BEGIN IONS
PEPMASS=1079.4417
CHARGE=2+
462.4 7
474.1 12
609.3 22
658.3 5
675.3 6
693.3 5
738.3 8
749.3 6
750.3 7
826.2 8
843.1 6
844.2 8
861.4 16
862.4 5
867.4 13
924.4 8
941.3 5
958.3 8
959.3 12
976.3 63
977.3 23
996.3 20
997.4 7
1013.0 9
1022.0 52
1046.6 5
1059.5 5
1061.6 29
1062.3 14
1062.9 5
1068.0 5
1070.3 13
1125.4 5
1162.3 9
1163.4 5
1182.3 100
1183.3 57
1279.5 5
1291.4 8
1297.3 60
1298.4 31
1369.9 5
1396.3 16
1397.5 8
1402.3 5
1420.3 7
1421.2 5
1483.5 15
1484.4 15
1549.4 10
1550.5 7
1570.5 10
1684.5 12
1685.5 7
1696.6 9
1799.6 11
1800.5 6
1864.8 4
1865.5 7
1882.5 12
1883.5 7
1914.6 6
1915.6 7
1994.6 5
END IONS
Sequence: DKDDNSSVDGEEEEFSVEK (0.90)
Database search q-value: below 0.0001; Protein match: Chromo domain-containing protein (BEMITA_LOCUS2126, A0A9N9ZYY6); Position in protein: 36-54; Taxon: Bemisia tabaci; Precursor neutral mass: 2156.869 Da
Peak labels: y(10) = 1182.3, b(9) = 976.3, y(11) = 1297.3, y(10) iso1 = 1183.3, y(18)++ = 1022.0, y(11) iso1 = 1298.4, b(9) iso1 = 977.3, y(5) = 609.3, y(8) = 996.3, y(12) = 1396.3, b(8) = 861.4, y(13) = 1483.5, y(13) iso1 = 1484.4, y(7) = 867.4, precursor-H2O++ = 1070.3, b(9)-NH3 = 959.3, b(17) = 1882.5, b(4) = 474.1, y(15) = 1684.5, y(16) = 1799.6, y(14) = 1570.5, b(14) = 1549.4, b(11) = 1162.3, b(15) = 1696.6, y(18)-H2O++ = 1013.0, b(12) = 1291.4, y(12) iso1 = 1397.5, y(6) = 738.3, b(9)-H2O = 958.3, b(8)-NH3 = 844.2, b(14) iso1 = 1550.5, b(13) = 1420.3, b(17) iso1 = 1883.5, y(15) iso1 = 1685.5, b(17)-NH3 = 1865.5, y(8) iso1 = 997.4, y(17) iso1 = 1915.6, b(6) = 675.3, y(17) = 1914.6, b(8)-H2O = 843.1, y(16) iso1 = 1800.5, b(13) iso1 = 1421.2, b(18)-NH3 = 1994.6, b(11) iso1 = 1163.4, b(6)-NH3 = 658.3, y(11)-H2O = 1279.5, b(8) iso1 = 862.4, b(13)-H2O = 1402.3, y(9) = 1125.4, b(17)-H2O = 1864.8

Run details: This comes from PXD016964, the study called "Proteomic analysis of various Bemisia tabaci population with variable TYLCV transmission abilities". Organism: Bemisia tabaci. The sample: material: whole adult insects; medium: cotton seedlings. The protein sample was treated with trypsin for digestion. The instrument was LTQ Orbitrap Velos. Fragment m/z values are accurate only to about 0.5.